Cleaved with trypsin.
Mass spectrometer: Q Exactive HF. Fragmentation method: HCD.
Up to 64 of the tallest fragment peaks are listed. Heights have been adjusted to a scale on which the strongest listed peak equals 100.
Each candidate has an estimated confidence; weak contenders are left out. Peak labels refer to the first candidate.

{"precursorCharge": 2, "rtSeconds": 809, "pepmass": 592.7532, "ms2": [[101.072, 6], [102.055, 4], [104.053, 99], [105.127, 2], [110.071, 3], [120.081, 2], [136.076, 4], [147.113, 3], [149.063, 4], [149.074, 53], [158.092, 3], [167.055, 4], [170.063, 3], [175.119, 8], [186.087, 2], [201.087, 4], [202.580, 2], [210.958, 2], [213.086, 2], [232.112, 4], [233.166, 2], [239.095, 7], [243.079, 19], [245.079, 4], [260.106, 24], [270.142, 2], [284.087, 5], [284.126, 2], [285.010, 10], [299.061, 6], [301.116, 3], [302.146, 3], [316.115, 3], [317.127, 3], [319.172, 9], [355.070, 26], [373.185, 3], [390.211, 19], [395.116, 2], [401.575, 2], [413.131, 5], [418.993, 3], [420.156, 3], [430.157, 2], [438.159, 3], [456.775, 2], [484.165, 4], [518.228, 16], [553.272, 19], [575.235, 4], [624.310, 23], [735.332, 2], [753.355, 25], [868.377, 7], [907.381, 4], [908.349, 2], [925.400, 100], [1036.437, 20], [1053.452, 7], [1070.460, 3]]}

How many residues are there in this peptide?
The peptide is 11 residues long.

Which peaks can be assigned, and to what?
175.119 (y1 +R) | 319.172 (y3 +GS) | 390.211 (y4 +A) | 553.272 (y5 +Y) | 624.310 (y6 +A) | 753.355 (y7 +E) | 868.377 (y8 +D) | 925.400 (y9 +G) | 1053.452 (y10 +Q) | 260.106 (b2 +MQ) | 317.127 (b3 +G) | 158.092 (y1-NH3) | 302.146 (y3-NH3) | 373.185 (y4-NH3) | 907.381 (y9-H2O) | 1036.437 (y10-NH3) | 518.228 (y10-H2O 2+) | 243.079 (b2-NH3) | 232.112 (a2) | 186.087 (QG internal) | 201.087 (EA internal) | 301.116 (QGD internal) | 316.115 (DEA internal) | 430.157 (QGDE internal) | 101.072 (imm(Q)) | 102.055 (imm(E)) | 104.053 (imm(M)) | 136.076 (imm(Y))

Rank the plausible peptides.
- MQGDEAYAGSR	99%

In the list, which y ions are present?
y1, y3, y4, y5, y6, y7, y8, y9 and y10.

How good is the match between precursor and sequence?
Using the theoretical m/z of 592.7537, one obtains an error of -0.8 ppm.